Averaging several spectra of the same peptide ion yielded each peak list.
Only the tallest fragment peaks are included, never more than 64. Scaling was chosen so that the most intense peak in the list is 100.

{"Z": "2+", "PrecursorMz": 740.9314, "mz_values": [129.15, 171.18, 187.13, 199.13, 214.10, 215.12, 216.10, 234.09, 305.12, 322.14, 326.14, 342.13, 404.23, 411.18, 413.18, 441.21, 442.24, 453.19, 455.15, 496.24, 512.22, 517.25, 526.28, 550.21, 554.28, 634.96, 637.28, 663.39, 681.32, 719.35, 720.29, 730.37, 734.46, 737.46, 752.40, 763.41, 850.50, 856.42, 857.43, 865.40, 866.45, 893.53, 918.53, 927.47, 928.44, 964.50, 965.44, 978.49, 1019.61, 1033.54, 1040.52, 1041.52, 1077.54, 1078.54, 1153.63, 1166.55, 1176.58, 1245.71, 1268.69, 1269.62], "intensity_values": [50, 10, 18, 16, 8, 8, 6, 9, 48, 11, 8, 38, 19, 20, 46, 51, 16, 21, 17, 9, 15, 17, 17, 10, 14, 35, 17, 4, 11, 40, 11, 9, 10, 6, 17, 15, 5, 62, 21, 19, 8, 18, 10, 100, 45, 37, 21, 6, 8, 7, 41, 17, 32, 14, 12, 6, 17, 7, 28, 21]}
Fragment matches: y3 +SAK = 305.12 | y4 +V = 404.23 | y5 +L = 517.25 | y7 +MA = 719.35 | y8 +H = 856.42 | y9 +A = 927.47 | y10 +I = 1040.52 | y11 +L = 1153.63 | y12 +D = 1268.69 | y12(2+) = 634.96 | b4 = 441.21 | b5 +I = 554.28 | b8 +AHM = 893.53 | b9 +A = 964.50 | b10 +L = 1077.54 | b11 +V = 1176.58 | b12-H2O = 1245.71 | a4 = 413.18 | a5 = 526.28 | a8 = 865.40 | b4+i = 442.24 | y7+i = 720.29 | y8+i = 857.43 | y9+i = 928.44 | b9+i = 965.44 | y10+i = 1041.52 | b10+i = 1078.54 | y12+i = 1269.62
Sequence: VLDLIAHMALVSAK
Chance of being right: 99%
Calculated mass: 1479.8483 Da
Share of listed intensity explained: 67%

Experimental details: Organism(s): Zea mays. Which fragmentation method? HCD. Low-resolution MS/MS; allow 0.5 m/z on fragment masses.